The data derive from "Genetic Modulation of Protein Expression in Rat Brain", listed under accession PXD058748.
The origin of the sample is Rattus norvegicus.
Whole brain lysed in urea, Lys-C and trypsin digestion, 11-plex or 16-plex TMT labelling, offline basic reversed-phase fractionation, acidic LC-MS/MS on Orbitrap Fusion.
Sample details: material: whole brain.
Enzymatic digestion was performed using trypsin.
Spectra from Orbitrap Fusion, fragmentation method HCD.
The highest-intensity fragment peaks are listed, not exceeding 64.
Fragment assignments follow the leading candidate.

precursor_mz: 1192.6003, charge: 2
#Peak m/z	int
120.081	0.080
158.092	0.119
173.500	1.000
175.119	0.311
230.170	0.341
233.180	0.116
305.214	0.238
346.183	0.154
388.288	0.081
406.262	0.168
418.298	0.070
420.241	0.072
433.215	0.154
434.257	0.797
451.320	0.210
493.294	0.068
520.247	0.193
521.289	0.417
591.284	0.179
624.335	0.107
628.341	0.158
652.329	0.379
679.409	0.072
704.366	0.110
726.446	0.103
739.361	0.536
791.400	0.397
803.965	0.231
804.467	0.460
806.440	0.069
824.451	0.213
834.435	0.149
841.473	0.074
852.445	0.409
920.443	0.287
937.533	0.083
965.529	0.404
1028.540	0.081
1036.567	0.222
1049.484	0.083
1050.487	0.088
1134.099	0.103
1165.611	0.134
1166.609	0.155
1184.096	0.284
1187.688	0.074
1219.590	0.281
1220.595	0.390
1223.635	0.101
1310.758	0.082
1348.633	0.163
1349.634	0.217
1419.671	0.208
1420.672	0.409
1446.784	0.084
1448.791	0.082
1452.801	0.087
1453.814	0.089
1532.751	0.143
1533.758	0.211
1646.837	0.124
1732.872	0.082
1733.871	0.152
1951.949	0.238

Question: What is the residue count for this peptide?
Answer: 21 residues in total.

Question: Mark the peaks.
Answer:
* 158.092 = y1-NH3+
* 175.119 = y1+
* 305.214 = cleaved tag
* 346.183 = y4+
* 406.262 = a1+
* 433.215 = y5+
* 434.257 = b1+
* 493.294 = a2+
* 520.247 = y6+
* 521.289 = b2+
* 591.284 = y7+
* 624.335 = a3+
* 652.329 = b3+
* 704.366 = y8+
* 739.361 = b4+
* 791.400 = y9+
* 824.451 = a5+
* 834.435 = b5-H2O+
* 852.445 = b5+
* 920.443 = y10+
* 937.533 = a6+
* 965.529 = b6+
* 1036.567 = b7+
* 1049.484 = y11+
* 1050.487 = y11+ iso1
* 1165.611 = b8+
* 1166.609 = b8+ iso1
* 1184.096 = precursor-NH3++
* 1219.590 = y13+
* 1220.595 = y13+ iso1
* 1348.633 = y14+
* 1349.634 = y14+ iso1
* 1419.671 = y15+
* 1532.751 = y16+
* 1533.758 = y16+ iso1
* 1732.872 = y18+
* 1733.871 = y18+ iso1

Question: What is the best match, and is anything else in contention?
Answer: [TMTpro]-ESMSLLAEGLEESLASSGGGR
Est. probability: 0.99

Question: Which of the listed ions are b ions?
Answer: b1, b2, b3, b4, b5, b6, b7 and b8.

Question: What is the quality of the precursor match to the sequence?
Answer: Calculation gives m/z 1192.6004, hence an error of 0.0 ppm.